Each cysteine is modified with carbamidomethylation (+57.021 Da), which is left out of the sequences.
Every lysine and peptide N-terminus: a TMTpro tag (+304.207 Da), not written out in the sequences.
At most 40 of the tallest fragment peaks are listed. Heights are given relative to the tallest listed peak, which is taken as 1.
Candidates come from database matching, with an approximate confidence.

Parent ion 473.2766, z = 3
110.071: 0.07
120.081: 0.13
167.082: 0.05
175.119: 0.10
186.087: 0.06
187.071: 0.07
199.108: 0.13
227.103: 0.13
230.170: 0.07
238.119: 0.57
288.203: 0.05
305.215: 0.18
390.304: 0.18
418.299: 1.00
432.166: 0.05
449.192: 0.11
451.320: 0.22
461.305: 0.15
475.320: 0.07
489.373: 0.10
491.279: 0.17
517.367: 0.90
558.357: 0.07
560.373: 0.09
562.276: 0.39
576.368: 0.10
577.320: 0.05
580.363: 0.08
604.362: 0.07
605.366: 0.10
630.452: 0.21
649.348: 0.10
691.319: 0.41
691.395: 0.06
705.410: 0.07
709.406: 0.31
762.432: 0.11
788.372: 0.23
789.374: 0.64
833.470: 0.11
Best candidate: LVLPELNCR
Estimated confidence: 99%
Precursor mass error: -0.3 ppm; Intensity explained: 53%; Backbone bonds with an ion: 7 of 8; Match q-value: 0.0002; Organism: Rattus norvegicus; Neutral mass: 1416.808 Da; Order not shown by the fragments: N7-C8
Fragment annotation:
110.071: 0.07 = unknown
120.081: 0.13 = unknown
167.082: 0.05 = unknown
175.119: 0.10 = y1
186.087: 0.06 = unknown
187.071: 0.07 = unknown
199.108: 0.13 = internal PE-CO
227.103: 0.13 = internal PE
230.170: 0.07 = unknown
238.119: 0.57 = unknown
288.203: 0.05 = unknown
305.215: 0.18 = tag ion
390.304: 0.18 = a1
418.299: 1.00 = b1
432.166: 0.05 = y3-NH3
449.192: 0.11 = y3
451.320: 0.22 = unknown
461.305: 0.15 = unknown
475.320: 0.07 = unknown
489.373: 0.10 = a2
491.279: 0.17 = unknown
517.367: 0.90 = b2
558.357: 0.07 = unknown
560.373: 0.09 = unknown
562.276: 0.39 = y4
576.368: 0.10 = unknown
577.320: 0.05 = unknown
580.363: 0.08 = unknown
604.362: 0.07 = unknown
605.366: 0.10 = unknown
630.452: 0.21 = b3
649.348: 0.10 = unknown
691.319: 0.41 = y5
691.395: 0.06 = unknown
705.410: 0.07 = unknown
709.406: 0.31 = unknown
762.432: 0.11 = unknown
788.372: 0.23 = y6
789.374: 0.64 = unknown
833.470: 0.11 = unknown

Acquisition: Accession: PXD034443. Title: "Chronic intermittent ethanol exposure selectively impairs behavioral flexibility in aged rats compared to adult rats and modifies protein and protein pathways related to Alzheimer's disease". The origin of the sample is Rattus norvegicus. Sample details: material: hippocampus; time: young adult (8 weeks old at start); tmt mix: ethanol gavage and water gavage rats; fraction: 11. Enzyme: trypsin. Which instrument? Q Exactive HF.